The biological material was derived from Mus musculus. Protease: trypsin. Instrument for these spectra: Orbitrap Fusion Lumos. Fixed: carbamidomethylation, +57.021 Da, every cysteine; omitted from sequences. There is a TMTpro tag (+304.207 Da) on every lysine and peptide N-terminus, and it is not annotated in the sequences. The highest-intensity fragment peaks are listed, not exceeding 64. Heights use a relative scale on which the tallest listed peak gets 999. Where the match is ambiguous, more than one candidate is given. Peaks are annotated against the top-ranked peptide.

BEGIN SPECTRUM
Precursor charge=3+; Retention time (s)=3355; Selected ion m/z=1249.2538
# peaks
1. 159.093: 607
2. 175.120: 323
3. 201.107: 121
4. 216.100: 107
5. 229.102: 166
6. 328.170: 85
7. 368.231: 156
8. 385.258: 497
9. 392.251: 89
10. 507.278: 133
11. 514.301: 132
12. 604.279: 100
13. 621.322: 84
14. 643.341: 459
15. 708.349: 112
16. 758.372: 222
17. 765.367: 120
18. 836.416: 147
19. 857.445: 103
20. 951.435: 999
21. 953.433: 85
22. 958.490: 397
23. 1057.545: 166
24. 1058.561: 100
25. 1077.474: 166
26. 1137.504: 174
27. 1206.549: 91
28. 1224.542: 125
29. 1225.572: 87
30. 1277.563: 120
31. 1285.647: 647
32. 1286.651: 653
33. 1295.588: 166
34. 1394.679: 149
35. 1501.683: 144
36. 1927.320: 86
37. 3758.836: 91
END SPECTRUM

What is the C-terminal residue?
Arginine, written R.

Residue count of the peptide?
Length: 32 residues.

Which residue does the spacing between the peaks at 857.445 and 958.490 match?
The residue mass of threonine (T) is 101.048, which matches the gap of 101.045.

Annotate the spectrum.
{"imm(W)": 159.093, "y1": 175.120, "int. PM-CO": 201.107, "int. SQ": 216.100, "int. PM": 229.102, "int. PMV": 328.170, "y3-NH3": 368.231, "y3": 385.258, "b1": 392.251, "b2": 507.278, "y4": 514.301, "b4": 621.322, "y5": 643.341, "b5": 708.349, "y6": 758.372, "b6": 765.367, "b7": 836.416, "y7": 857.445, "b8": 951.435, "y8": 958.490, "y9": 1057.545, "b9": 1137.504, "b10-H2O": 1206.549, "b10": 1224.542, "b11-H2O": 1277.563, "y11": 1285.647, "y11 isotope": 1286.651, "b11": 1295.588, "b12": 1394.679}

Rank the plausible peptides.
- SDGGSGADWSAVTSSQFDWSQPMVTVDEEPLR (0.99)